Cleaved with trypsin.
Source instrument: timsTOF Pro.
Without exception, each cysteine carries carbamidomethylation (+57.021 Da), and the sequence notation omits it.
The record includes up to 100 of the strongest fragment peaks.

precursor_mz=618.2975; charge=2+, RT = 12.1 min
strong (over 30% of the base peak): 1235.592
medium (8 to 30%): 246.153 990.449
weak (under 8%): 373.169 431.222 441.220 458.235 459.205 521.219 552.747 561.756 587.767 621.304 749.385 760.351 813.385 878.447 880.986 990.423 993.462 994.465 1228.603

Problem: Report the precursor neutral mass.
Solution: Taking the proton mass 1.00728 off the m/z and then multiplying by 2 gives 1234.580 Da.

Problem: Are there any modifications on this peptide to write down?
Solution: Negative.

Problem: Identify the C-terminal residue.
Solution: That is arginine (R).

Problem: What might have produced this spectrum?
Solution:
1. LEDEKYPDAR - almost certain, 99%

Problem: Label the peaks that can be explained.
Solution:
y2 246.153
int DEK 373.169
y4 458.235
y9-H2O 2+ 552.747
y9 2+ 561.756
y5 621.304
y6 749.385
b6-H2O 760.351
y7 878.447
b8 990.449
y8 993.462
precursor 1235.592

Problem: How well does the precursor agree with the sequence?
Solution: theoretical_mz=618.2988; error=-2.0 ppm.

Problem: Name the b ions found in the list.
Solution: b8.

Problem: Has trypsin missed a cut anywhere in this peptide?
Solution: Missed cleavage count: 1; located after K5.

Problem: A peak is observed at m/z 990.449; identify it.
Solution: You are looking at b8 at m/z 990.449, which corresponds to the first 8 residues (LEDEKYPD), charge 1+.